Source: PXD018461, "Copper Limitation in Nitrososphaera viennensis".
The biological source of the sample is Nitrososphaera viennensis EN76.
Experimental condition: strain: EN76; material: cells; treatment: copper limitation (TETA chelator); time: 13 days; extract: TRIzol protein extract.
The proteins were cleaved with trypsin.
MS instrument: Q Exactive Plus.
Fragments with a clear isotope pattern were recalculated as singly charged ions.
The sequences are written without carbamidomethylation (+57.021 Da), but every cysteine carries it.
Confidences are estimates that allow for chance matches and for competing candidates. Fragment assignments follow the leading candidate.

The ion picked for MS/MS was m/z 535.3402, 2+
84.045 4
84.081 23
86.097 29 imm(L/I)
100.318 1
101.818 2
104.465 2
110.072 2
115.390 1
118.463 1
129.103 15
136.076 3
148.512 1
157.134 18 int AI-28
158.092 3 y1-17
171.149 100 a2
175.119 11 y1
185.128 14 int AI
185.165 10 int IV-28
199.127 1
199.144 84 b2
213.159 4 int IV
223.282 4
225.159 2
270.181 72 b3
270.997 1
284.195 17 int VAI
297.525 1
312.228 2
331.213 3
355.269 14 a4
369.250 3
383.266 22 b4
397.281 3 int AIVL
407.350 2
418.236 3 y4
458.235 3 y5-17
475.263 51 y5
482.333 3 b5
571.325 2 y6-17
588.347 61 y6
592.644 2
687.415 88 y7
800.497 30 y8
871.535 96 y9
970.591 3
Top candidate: VVAIVLGSGVR
Conf.: firm
Next best: none
Molecular formula: C48H88N14O13
Precursor error: +0.3 ppm
Matched intensity: 90%
Source protein: Putative electron transfer flavoprotein, subunit alpha (etfA, A0A060HFD4)
Protein positions: 45-55
Taxon: Nitrososphaera viennensis
Order not shown by the fragments: S8-V10